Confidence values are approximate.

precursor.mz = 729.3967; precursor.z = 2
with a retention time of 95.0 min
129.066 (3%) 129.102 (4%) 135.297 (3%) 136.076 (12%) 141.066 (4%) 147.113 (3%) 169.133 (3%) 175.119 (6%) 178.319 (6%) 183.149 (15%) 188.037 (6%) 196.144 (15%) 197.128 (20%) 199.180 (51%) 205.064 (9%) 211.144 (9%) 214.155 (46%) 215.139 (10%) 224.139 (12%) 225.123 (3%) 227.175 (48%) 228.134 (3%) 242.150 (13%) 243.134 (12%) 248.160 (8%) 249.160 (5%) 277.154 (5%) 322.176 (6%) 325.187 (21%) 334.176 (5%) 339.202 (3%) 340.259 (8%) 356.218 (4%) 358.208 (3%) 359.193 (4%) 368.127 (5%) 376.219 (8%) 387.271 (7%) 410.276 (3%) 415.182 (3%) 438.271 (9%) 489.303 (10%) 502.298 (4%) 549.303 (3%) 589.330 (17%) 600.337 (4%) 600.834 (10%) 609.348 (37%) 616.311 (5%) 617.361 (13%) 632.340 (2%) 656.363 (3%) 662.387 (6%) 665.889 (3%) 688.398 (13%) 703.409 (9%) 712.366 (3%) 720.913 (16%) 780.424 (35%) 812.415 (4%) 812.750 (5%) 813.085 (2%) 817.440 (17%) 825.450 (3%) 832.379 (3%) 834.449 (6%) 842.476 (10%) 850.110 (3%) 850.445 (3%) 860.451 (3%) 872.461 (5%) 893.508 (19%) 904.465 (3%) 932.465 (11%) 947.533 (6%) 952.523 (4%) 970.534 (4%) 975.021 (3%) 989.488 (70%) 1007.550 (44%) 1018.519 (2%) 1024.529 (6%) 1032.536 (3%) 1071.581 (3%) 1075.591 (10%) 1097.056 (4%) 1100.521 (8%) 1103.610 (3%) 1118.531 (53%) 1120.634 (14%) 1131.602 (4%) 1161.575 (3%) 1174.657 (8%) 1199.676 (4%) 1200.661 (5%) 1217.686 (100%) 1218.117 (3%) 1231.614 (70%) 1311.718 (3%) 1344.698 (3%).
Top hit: IILEGDEVSDVIR
ID confidence: 99%
Chemical formula: C63H108N16O23 | Error: +1.0 ppm | Bond coverage: 11 of 12 | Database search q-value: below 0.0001 | Order taken from the database: V11-I12
Peak labels:
1231.614	y11
989.488	y9
1118.531	y10
199.180	a2
227.175	b2
589.330	y5
817.440	y7
688.398	y6
932.465	y8
1100.521	y10-H2O
340.259	b3
387.271	y3
175.119	y1
616.311	y11(2+)
356.218	internal-ILE
502.298	y4
1344.698	y12
415.182	internal-LEGD
Further peaks fit a co-eluting peptide: QLPINLYQIQTK, charge 2, m/z 729.92; its peaks: y1 147.113, b2 242.150, y2 248.160, b3 339.202, y3 376.219, y4 489.303, y5 617.361, y6 780.424, b7 842.476, y7 893.508, b8 970.534, y8 1007.550, y9 1120.634, y10 1217.686

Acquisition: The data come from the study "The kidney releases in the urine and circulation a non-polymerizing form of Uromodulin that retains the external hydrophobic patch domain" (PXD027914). Experimental condition: organism: Homo sapiens; method: Orbitrap Fusion Lumos, trypsin digest, EThcD. The protease used was trypsin. Fragmented by HCD.